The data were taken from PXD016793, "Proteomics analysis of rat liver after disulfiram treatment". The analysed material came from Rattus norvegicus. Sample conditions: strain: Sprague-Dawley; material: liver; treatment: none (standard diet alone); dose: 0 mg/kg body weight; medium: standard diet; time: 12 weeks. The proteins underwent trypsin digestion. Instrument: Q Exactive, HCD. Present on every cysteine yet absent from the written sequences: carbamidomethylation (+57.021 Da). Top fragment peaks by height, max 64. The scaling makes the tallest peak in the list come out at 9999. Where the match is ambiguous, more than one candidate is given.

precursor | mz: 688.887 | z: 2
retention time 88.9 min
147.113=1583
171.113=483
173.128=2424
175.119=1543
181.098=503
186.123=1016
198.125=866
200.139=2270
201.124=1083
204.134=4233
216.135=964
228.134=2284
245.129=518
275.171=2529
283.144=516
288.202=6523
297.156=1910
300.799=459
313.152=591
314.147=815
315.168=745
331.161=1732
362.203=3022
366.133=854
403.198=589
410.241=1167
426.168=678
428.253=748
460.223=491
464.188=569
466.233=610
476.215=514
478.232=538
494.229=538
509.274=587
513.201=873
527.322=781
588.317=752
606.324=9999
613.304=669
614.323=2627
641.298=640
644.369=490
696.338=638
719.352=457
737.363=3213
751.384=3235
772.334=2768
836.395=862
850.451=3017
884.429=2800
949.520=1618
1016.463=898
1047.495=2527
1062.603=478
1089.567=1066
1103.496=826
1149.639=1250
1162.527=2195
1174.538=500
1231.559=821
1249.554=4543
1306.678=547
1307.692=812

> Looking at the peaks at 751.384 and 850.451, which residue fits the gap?
Spacing 99.067 -> valine (V), residue mass 99.068.

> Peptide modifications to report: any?
The answer is no.

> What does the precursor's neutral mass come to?
Neutral mass: 1375.759 Da; formula: (m/z − 1.00728) × 2.

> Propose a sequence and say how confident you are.
NLSLVVHGPGDIR (confidence 99%)

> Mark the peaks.
y1	175.119
a2	200.139
b2	228.134
y2	288.202
b3-H2O	297.156
b3	315.168
b4-H2O	410.241
b4	428.253
b5	527.322
y6	614.323
y7	751.384
y8	850.451
y9	949.520
y10	1062.603
b11	1089.567
y11	1149.639